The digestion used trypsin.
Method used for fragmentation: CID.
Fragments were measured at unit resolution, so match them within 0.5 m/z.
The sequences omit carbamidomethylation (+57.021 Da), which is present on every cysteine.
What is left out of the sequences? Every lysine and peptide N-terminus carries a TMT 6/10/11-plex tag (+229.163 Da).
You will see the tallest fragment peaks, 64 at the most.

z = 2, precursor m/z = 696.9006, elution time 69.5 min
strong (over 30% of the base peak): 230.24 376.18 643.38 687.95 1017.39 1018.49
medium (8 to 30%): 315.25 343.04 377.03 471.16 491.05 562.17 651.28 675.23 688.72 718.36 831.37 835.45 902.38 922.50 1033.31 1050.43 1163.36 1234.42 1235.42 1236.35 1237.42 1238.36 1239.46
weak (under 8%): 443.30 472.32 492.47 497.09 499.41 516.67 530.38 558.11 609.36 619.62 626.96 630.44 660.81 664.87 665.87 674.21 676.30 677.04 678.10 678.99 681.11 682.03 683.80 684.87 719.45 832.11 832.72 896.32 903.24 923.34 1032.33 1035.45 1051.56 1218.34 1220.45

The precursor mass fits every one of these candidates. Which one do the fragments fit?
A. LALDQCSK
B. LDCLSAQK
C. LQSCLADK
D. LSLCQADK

Result: C, LQSCLADK. Compare the matched b and y ions: 4 for A, 4 for B, 14 for C and 8 for D.

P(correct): 99%
Ions assigned: 1017.39 (b7) | 376.18 (y1) | 687.95 (parent-H2O^2+) | 1018.49 (b7 13C) | 922.50 (y6) | 471.16 (b2) | 343.04 (b1) | 1050.43 (y7) | 831.37 (b5) | 491.05 (y2) | 675.23 (y4) | 315.25 (a1) | 835.45 (y5) | 377.03 (y1 13C) | 1033.31 (y7-NH3) | 562.17 (y3) | 902.38 (b6) | 718.36 (b4) | 558.11 (b3) | 923.34 (y6 13C) | 903.24 (b6 13C) | 1032.33 (y7-H2O) | 1051.56 (y7 13C) | 719.45 (b4 13C) | 472.32 (b2 13C) | 443.30 (a2) | 676.30 (y4 13C)